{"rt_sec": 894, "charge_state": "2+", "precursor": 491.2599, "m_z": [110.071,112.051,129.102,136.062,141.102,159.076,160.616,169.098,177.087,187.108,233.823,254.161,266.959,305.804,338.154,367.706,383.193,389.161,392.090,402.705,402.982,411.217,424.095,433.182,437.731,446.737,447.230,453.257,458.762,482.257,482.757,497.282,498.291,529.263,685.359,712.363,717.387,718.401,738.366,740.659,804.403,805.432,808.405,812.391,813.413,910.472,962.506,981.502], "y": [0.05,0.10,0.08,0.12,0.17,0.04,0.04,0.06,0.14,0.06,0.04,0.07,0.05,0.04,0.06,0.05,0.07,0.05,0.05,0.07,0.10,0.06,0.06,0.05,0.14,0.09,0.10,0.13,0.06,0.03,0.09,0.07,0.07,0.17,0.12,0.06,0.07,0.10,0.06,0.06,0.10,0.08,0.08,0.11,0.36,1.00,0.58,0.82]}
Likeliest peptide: APQRPPASSA - almost certain, 99%
PTMs: none | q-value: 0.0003 | Protein match: Protocadherin-12 (PCDH12, Q9NPG4) | Location: 899-908 | Observed mass: 980.505 Da | Order not shown by the fragments: P5-A7
Annotated peaks:
a2 141.102
y2-H2O 159.076
b2 169.098
y2 177.087
internal-RP 254.161
b9-H2O 2+ 437.731
b9 2+ 446.737
y9-NH3 2+ 447.230
b4 453.257
p-H2O 2+ 482.257
y6 529.263
y7 685.359
b7 718.401
b8 805.432
y8 813.413
y9 910.472

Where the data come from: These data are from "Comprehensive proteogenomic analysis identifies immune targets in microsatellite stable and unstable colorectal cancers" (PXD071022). Origin (species): Homo sapiens. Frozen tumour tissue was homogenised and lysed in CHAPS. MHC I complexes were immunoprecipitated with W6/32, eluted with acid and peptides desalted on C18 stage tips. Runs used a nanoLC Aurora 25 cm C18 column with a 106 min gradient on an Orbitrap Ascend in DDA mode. Digestion: none; peptides measured without protease treatment. Data were collected on Orbitrap Ascend.